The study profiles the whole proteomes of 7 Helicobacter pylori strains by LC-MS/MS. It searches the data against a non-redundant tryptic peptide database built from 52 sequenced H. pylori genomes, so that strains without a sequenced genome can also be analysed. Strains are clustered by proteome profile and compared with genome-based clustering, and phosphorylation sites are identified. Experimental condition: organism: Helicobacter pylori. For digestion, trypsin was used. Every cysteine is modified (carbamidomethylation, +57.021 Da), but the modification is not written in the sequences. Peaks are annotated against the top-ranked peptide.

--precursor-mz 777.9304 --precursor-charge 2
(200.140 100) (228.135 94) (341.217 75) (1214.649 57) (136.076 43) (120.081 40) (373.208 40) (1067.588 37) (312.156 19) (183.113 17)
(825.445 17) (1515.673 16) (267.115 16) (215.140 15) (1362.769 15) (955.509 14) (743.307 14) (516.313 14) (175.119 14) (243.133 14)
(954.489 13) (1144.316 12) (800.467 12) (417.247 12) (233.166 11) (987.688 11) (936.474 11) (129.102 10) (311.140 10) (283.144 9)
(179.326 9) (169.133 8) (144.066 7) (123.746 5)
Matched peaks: 120.08 [F immonium] | 129.10 [y1-H2O] | 200.14 [a2] | 215.14 [internal TI] | 228.14 [b2] | 243.13 [internal LE] | 341.22 [b3] | 373.21 [y3] | 825.45 [y7] | 936.47 [y8-H2O] | 954.49 [y8] | 1214.65 [y10]
Proposed peptides:
- NLLFLETIHTPEK [secure, 99%]
PTMs: none; Elemental formula: C72H115N17O21; Error: +0.6 ppm